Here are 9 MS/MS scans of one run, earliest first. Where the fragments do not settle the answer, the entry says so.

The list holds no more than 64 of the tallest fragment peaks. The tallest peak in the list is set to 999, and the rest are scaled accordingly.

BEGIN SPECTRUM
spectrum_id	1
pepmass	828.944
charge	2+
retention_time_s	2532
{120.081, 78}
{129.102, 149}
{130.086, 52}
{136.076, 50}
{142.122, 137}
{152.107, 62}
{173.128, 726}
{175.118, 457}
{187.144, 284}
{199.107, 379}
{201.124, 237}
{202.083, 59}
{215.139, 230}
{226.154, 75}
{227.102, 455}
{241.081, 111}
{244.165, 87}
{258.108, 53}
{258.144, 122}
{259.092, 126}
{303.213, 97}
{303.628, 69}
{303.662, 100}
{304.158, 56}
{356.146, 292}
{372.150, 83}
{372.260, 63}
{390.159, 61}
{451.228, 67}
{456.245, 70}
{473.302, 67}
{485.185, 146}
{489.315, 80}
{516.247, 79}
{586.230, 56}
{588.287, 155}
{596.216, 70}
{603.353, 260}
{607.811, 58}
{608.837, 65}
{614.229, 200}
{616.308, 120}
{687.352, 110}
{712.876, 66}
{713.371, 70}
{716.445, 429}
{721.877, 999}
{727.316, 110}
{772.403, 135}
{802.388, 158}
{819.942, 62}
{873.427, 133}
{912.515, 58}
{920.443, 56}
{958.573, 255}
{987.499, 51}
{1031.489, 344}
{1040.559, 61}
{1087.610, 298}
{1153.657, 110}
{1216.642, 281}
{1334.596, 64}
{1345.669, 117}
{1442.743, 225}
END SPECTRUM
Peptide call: LTPEEEEILNK(+58.01)KR [fair]
Fragment annotation: 175.118 = y1+; 187.144 = a2+; 199.107 = internal TP; 215.139 = b2+; 227.102 = internal PE; 241.081 = internal EE-H2O; 259.092 = internal EE; 303.213 = y2+; 356.146 = internal PEE; 485.185 = internal PEEE; 489.315 = y3+; 603.353 = y4+; 608.837 = y9++; 614.229 = internal PEEEE; 712.876 = y11-H2O++; 713.371 = y11-NH3++; 716.445 = y5+; 721.877 = y11++; 727.316 = internal PEEEEI; 772.403 = y12++; 819.942 = precursor-H2O++; 958.573 = y7+; 1087.610 = y8+; 1216.642 = y9+; 1345.669 = y10+; 1442.743 = y11+

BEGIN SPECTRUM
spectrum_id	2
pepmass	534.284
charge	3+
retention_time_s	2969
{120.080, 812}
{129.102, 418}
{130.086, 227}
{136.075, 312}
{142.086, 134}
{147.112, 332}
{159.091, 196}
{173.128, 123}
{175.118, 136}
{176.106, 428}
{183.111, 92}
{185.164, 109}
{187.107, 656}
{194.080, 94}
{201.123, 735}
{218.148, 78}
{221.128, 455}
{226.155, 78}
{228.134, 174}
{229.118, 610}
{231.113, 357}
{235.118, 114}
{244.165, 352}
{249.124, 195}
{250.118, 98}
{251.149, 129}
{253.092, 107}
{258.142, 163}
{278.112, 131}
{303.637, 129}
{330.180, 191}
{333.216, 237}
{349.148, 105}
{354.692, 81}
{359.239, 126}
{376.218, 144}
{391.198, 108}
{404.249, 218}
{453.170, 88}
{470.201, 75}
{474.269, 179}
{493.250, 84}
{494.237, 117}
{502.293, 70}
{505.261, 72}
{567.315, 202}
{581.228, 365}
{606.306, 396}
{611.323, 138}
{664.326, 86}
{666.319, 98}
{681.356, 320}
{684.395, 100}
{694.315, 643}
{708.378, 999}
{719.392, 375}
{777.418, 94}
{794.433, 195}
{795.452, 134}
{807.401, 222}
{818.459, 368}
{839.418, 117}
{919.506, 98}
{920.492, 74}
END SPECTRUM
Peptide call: AEHDQLLLNYAK(+58.01)K [fair]
Fragment annotation: 129.102 = y1-H2O+; 130.086 = y1-NH3+; 136.075 = imm. Y; 147.112 = y1+; 333.216 = y2+; 349.148 = internal NYA; 391.198 = internal LNY; 404.249 = y3+; 453.170 = b4+; 494.237 = internal HDQL; 502.293 = y8-NH3++; 567.315 = y4+; 581.228 = b5+; 664.326 = y5-NH3+; 666.319 = a6+; 681.356 = y5+; 694.315 = b6+; 777.418 = y6-NH3+; 794.433 = y6+; 807.401 = b7+; 920.492 = b8+

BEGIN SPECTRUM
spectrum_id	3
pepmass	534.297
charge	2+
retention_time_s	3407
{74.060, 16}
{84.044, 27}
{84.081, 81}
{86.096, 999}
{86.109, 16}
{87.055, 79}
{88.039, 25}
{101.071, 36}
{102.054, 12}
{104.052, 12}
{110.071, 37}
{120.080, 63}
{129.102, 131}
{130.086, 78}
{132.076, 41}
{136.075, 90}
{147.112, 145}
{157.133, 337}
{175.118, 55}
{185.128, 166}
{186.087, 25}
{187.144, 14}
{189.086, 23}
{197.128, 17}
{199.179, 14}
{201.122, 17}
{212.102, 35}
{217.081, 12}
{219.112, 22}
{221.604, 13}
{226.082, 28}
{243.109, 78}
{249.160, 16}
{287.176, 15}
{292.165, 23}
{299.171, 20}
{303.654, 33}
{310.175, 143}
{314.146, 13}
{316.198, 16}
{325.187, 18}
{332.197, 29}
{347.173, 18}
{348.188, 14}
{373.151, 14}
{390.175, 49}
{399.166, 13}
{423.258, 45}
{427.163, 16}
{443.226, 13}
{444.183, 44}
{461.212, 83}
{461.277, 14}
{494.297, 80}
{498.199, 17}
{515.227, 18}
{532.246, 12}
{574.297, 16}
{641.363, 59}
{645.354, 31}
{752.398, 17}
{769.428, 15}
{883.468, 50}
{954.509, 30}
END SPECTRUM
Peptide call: LANQFAIYK [firm]
Fragment annotation: 84.044 = imm. Q-NH3; 84.081 = imm. K-NH3; 86.096 = imm. L/I; 87.055 = imm. N; 101.071 = imm. Q; 120.080 = imm. F; 129.102 = y1-H2O+; 130.086 = y1-NH3+; 136.075 = imm. Y; 147.112 = y1+; 157.133 = a2+; 185.128 = b2+; 186.087 = internal AN; 219.112 = internal FA; 243.109 = internal NQ; 292.165 = y2-H2O+; 299.171 = b3+; 310.175 = y2+; 314.146 = internal ANQ; 332.197 = internal FAI; 347.173 = internal QFA; 390.175 = internal NQF; 423.258 = y3+; 461.212 = internal ANQF; 494.297 = y4+; 574.297 = b5+; 641.363 = y5+; 752.398 = y6-NH3+; 769.428 = y6+; 883.468 = y7+; 954.509 = y8+

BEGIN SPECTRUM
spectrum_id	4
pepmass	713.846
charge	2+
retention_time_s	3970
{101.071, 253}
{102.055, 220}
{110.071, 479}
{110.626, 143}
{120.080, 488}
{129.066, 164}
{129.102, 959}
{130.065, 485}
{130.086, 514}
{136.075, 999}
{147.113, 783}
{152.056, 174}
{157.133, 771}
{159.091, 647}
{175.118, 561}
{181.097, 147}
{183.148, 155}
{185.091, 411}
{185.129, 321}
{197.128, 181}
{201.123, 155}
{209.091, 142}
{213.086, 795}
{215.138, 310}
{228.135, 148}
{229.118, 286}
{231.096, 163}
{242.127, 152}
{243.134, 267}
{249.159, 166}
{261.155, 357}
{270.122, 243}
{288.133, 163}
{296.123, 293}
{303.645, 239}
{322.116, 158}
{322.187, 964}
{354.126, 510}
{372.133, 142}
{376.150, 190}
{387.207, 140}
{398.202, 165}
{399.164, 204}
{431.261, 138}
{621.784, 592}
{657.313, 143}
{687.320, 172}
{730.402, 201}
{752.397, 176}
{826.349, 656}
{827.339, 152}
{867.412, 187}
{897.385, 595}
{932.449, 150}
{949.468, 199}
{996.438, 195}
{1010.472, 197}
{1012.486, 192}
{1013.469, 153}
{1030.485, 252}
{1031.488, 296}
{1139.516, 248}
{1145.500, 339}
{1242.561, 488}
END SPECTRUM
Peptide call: LAPDYDALDVANK with a sodium ion in place of a proton (+21.982 Da); the site is not settled [good]
Fragment annotation: 129.102 = y1-H2O+; 130.086 = y1-NH3+; 136.075 = imm. Y; 147.113 = y1+; 157.133 = a2+; 185.129 = b2+; 261.155 = y2+; 376.150 = internal PDY; 431.261 = y4+; 621.784 = y11++; 657.313 = y12++; 730.402 = y7+; 867.412 = y8+; 996.438 = b9+; 1012.486 = y9-H2O+; 1013.469 = y9-NH3+; 1030.485 = y9+; 1031.488 = y9+ isotope; 1145.500 = y10+; 1242.561 = y11+

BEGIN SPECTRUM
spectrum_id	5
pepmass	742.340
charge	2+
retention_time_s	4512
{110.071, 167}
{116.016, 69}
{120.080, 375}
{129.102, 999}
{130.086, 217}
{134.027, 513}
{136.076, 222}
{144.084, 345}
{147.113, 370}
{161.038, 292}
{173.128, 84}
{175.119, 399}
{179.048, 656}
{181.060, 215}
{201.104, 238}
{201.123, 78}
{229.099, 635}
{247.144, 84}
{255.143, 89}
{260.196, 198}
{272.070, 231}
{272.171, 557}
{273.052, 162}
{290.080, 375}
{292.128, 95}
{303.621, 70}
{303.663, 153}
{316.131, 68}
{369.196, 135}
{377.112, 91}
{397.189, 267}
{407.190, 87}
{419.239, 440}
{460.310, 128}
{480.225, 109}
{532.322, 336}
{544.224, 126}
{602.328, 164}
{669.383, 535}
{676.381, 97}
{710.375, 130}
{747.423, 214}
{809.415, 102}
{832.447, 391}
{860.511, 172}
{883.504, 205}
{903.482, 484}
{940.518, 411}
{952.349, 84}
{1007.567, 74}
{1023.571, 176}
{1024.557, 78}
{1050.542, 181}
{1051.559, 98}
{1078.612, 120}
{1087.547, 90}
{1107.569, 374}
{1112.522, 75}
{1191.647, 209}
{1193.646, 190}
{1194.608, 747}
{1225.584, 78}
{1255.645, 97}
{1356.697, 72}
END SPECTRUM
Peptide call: C(+57.02)Q(+0.98)SGFAYHLFPR [firm]
Fragment annotation: 110.071 = imm. H; 120.080 = imm. F; 136.076 = imm. Y; 175.119 = y1+; 255.143 = y2-NH3+; 272.070 = b2-H2O+; 272.171 = y2+; 273.052 = b2-NH3+; 290.080 = b2+; 292.128 = internal SGF; 377.112 = b3+; 419.239 = y3+; 532.322 = y4+; 669.383 = y5+; 832.447 = y6+; 903.482 = y7+; 952.349 = b8+; 1050.542 = y8+; 1107.569 = y9+; 1194.608 = y10+

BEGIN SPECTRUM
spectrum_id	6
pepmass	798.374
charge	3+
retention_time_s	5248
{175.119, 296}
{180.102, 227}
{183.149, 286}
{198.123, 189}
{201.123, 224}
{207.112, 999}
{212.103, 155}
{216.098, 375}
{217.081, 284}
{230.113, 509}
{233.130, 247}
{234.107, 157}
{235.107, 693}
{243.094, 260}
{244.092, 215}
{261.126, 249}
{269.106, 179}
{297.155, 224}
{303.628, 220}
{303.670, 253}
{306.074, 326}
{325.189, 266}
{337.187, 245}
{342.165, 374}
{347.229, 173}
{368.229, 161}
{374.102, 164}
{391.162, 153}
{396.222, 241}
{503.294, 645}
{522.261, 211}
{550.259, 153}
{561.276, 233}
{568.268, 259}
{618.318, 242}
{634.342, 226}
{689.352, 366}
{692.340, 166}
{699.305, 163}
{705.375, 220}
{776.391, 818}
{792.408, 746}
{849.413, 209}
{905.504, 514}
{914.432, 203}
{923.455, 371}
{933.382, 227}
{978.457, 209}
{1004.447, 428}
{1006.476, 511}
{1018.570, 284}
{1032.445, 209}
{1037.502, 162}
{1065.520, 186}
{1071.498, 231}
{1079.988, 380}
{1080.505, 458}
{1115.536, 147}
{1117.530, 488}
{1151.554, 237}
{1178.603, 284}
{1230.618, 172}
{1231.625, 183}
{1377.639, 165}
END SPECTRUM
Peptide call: YAFGQETNVPLNNFSADQVTR, carrying a sodium ion in place of a proton (+21.982 Da) at an undetermined site [good]
Fragment annotation: 175.119 = y1+; 207.112 = a2+; 235.107 = b2+; 325.189 = internal PLN; 503.294 = y4+; 618.318 = y5+; 689.352 = y6+; 776.391 = y7+; 923.455 = y8+; 933.382 = b8+; 1004.447 = a9+; 1006.476 = y18++; 1032.445 = b9+; 1037.502 = y9+; 1071.498 = y19-NH3++; 1115.536 = y20++; 1151.554 = y10+

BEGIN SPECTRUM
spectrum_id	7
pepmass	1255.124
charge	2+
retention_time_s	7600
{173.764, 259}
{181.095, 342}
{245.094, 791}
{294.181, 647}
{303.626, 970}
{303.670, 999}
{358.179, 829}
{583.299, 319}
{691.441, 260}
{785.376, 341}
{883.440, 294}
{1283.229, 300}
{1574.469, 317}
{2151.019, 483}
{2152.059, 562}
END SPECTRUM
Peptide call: M(+15.99)PIPELDLSELEGLGLSDTATYK isolated at M+1 [tentative]
Fragment annotation: 181.095 = b2-CH4SO+; 245.094 = b2+; 294.181 = b3-CH4SO+; 358.179 = b3+; 583.299 = y5+; 785.376 = y7+

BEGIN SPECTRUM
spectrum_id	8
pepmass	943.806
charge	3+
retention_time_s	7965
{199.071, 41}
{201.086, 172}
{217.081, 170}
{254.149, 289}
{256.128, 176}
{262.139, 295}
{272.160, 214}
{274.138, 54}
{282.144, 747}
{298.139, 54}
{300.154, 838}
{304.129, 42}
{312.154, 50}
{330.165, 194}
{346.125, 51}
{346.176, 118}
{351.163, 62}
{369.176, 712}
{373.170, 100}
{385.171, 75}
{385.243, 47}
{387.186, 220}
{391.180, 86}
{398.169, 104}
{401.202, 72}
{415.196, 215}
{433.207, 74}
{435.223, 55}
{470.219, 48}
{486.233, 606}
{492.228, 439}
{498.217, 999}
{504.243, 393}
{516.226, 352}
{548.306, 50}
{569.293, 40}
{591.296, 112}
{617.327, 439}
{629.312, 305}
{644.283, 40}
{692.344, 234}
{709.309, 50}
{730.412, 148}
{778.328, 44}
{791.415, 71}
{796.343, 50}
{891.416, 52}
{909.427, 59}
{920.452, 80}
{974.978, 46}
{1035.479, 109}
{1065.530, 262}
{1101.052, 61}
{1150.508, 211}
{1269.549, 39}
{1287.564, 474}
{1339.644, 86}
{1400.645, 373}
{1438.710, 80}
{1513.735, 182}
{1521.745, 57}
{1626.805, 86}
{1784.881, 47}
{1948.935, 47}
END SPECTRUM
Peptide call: not identified

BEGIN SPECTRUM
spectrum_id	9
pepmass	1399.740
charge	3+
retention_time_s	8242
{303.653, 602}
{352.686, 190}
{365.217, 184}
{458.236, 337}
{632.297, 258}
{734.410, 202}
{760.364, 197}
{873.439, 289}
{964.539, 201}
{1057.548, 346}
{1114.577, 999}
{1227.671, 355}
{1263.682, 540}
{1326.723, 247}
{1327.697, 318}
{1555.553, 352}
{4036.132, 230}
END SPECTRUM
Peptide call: NLAVEQLTLSEEFPVPPAVLQQTFFAVIGALLQSSGPER isolated at M+1 [fair]
Fragment annotation: 365.217 = internal VPPA; 458.236 = y4+; 632.297 = y6+; 760.364 = y7+; 873.439 = y8+; 964.539 = b9-H2O+; 1057.548 = y10+; 1114.577 = y11+; 1227.671 = y12+; 1263.682 = y24++; 1326.723 = y13+; 1327.697 = b12+

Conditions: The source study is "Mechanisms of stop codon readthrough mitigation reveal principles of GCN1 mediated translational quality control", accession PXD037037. Organisms in this study: Caenorhabditis elegans and Homo sapiens. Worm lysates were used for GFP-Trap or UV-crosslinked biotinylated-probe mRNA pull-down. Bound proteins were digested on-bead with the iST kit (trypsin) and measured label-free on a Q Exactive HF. Proteins were subjected to digestion with trypsin. Note that the data were acquired on Q Exactive HF with HCD fragmentation.